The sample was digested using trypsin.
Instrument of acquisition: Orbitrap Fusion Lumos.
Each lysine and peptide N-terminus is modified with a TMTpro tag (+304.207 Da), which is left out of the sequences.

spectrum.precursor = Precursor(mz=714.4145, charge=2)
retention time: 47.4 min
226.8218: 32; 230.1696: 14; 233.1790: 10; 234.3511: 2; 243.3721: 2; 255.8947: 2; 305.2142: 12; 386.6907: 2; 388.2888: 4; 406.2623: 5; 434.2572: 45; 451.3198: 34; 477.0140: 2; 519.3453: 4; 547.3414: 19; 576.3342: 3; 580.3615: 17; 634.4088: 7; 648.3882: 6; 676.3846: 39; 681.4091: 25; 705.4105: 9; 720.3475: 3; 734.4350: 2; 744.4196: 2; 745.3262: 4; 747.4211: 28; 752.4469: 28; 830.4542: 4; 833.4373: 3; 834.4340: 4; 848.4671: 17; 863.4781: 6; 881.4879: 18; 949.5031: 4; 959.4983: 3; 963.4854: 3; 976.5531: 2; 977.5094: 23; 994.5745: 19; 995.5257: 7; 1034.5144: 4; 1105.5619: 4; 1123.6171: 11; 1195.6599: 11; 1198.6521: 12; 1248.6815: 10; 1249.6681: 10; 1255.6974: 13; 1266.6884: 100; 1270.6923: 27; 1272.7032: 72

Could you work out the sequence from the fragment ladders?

Given a precursor m/z of 714.4145 and a charge of 2+, the neutral mass equals 1426.814 Da.

y ladder, read from the C-terminal end, beginning with water plus a proton (19.018):
y1 451.3198: +432.3020 = K(+304.21)
y2 580.3615: +129.0417 = E
y3 681.4091: +101.0476 = T
y4 752.4469: +71.0378 = A
y5 881.4879: +129.0410 = E
y6 994.5745: +113.0866 = L/I
How far from the last y ion to MH+? 433.25 = E with the terminal +304.21

Take a proton (1.007) as the start and read the b series from the N-terminus:
b1 434.2572: +433.2499 = E with the terminal +304.21
b2 547.3414: +113.0842 = L/I
b3 676.3846: +129.0432 = E
b4 747.4211: +71.0365 = A
b5 848.4671: +101.0460 = T
b6 977.5094: +129.0423 = E
From the final b ion to the full peptide (MH+, water subtracted): 432.30 = K(+304.21)

The matched sequence, ELEATEK, has a theoretical mass of 1426.816 Da. The ladders do not distinguish L from I.

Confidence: 0.99
Interpreted peaks: cleaved tag (305.2142); a1 (406.2623); b1 (434.2572); y1 (451.3198); a2 (519.3453); b2 (547.3414); y2 (580.3615); a3 (648.3882); b3 (676.3846); y3 (681.4091); precursor-H2O^2 (705.4105); y4-H2O (734.4350); b4 (747.4211); y4 (752.4469); b5-H2O (830.4542); b5 (848.4671); y5-H2O (863.4781); y5 (881.4879); b6-H2O (959.4983); b6 (977.5094); y6 (994.5745)